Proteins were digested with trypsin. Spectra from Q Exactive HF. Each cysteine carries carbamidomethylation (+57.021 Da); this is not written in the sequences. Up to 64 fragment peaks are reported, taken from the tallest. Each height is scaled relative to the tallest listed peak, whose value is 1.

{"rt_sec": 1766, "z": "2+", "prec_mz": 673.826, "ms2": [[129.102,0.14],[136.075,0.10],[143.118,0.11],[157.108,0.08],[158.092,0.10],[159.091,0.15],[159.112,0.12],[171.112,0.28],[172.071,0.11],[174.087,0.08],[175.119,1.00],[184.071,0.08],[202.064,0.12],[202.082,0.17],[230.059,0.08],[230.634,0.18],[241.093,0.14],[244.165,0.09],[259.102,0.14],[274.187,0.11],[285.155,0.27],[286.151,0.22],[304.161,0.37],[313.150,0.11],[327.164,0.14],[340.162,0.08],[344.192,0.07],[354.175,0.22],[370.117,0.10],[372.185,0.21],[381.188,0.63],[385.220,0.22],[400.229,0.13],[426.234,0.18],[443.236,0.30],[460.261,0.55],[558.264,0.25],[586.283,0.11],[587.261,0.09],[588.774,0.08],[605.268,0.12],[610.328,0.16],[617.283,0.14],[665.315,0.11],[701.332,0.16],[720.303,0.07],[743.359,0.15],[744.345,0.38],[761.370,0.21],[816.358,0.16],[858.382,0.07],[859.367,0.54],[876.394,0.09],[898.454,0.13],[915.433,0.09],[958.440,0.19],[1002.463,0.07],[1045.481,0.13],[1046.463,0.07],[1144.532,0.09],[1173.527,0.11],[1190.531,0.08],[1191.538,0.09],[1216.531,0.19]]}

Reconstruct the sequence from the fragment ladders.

Taking the precursor at m/z 673.826 with its charge of 2+, we get a neutral mass of 1345.637 Da.

For the y series, read from the C-terminus and start from water plus a proton (19.018):
y1 175.119: +156.101 = R
y2 304.161: +129.042 = E
y3 460.261: +156.100 = R
y5 761.370: +301.109 = a gap (could be D + W, in either order)
y6 876.394: +115.024 = D
Mass difference, last y ion to MH+: 470.25 = an unassigned stretch

b ladder, starting at 1.007 for a proton, read from the N-terminus:
b2 171.112: +170.105 = a gap (could be A + V, or G + L/I, in either order)
b3 285.155: +114.043 = N
b4 372.185: +87.030 = S
b6 586.283: +214.098 = a gap (could be D + V, in either order)

Given the precursor mass, the b ion at 372.185 and the y ion at 876.394 break bonds that are 99.07 apart: V

Reading, N- to C-terminus: [170.105]NSVD[301.109]RER (unresolved stretches are given as masses).

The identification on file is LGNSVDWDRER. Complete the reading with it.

The gap of 170.105 is LG, calculated 170.106.
The gap of 301.109 is WD, calculated 301.106.
Its calculated mass is 1345.637 Da, and the precursor gives 1345.637.

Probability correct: 0.99
Peak annotations: [(175.12, "y1"), (381.19, "y5(2+)"), (460.26, "y3"), (859.37, "y6-NH3"), (744.35, "y5-NH3"), (304.16, "y2"), (443.24, "y3-NH3"), (171.11, "b2"), (285.16, "b3"), (558.26, "y4-NH3"), (354.18, "b4-H2O"), (286.15, "y2-H2O"), (761.37, "y5"), (372.19, "b4"), (958.44, "y7-NH3"), (1216.53, "y10-NH3"), (202.08, "int NS"), (743.36, "y5-H2O"), (159.09, "imm. W"), (259.10, "int GNS"), (617.28, "y10(2+)"), (241.09, "int GNS-H2O"), (143.12, "a2"), (172.07, "int GN"), (586.28, "b6"), (665.32, "prec-NH3(2+)"), (158.09, "y1-NH3"), (876.39, "y6"), (587.26, "int WDRE"), (174.09, "int NS-CO"), (157.11, "y1-H2O"), (184.07, "int NS-H2O"), (588.77, "y9(2+)"), (858.38, "y6-H2O"), (344.19, "a4")]